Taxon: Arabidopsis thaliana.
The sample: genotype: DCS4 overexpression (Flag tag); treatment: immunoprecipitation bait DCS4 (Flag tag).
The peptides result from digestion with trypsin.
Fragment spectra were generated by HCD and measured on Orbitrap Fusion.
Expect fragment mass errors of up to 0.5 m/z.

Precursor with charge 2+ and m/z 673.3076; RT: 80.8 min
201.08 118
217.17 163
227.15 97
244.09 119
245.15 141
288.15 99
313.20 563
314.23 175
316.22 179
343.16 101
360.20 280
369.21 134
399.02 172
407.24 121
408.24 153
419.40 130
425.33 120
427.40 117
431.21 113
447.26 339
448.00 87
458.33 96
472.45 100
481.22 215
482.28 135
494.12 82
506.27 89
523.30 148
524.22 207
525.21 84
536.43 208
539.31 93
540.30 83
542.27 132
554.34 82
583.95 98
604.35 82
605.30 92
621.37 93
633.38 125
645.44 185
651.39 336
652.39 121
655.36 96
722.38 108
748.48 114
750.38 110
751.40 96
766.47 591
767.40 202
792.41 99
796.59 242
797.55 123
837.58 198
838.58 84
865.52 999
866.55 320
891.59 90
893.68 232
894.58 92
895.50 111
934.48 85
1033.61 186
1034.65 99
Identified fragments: y2 at 313.20, y4 at 481.22, b3 at 360.20, b4 at 523.30, b5 at 651.39, b6 at 766.47, b7 at 865.52, b9 at 1033.61, b5-H2O at 633.38, b6-H2O at 748.48, b5 M+1 at 652.39, b6 M+1 at 767.40, b7 M+1 at 866.55, b9 M+1 at 1034.65
Top candidate: DPFYQDVPAFF
Conf.: 99%
Other contenders: none found
Molecular formula: C67H84N12O18; Explained intensity: 40%; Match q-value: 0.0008; Neutral mass: 1344.601 Da; Specificity: one end was not made by the enzyme; Order not shown by the fragments: D1-F3, P8-A9